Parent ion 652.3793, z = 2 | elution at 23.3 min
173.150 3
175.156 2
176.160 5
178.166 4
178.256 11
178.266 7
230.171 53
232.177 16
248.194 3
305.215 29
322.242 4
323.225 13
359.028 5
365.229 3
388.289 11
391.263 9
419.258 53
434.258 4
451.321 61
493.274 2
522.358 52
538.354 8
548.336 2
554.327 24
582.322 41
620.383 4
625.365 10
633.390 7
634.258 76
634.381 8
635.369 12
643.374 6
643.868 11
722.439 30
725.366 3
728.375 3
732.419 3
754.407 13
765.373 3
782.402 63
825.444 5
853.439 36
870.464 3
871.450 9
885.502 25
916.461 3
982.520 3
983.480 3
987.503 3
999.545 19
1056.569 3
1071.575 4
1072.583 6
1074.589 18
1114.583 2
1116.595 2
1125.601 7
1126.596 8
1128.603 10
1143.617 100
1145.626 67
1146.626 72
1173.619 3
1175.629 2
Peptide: (tmtpro)-GGYAEAK(tmtpro), 55%
Labelled peaks:
- 305.215: intact tag
- 391.263: a2
- 419.258: b2
- 451.321: y1
- 522.358: y2
- 554.327: a3
- 582.322: b3
- 633.390: y3-H2O
- 634.381: y3-NH3
- 643.374: parent-H2O++
- 643.868: parent-NH3++
- 722.439: y4
- 754.407: a5
- 782.402: b5
- 825.444: a6
- 853.439: b6
- 885.502: y5

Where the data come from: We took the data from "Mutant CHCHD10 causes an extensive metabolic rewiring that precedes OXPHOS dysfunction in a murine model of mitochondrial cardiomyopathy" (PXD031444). The sample originates from Mus musculus. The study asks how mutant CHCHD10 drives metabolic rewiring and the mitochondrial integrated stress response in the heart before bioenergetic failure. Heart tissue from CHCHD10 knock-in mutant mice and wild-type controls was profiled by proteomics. Recorded for this sample: material: heart. Protein digestion was performed with trypsin. Setup: Orbitrap Fusion Lumos, HCD.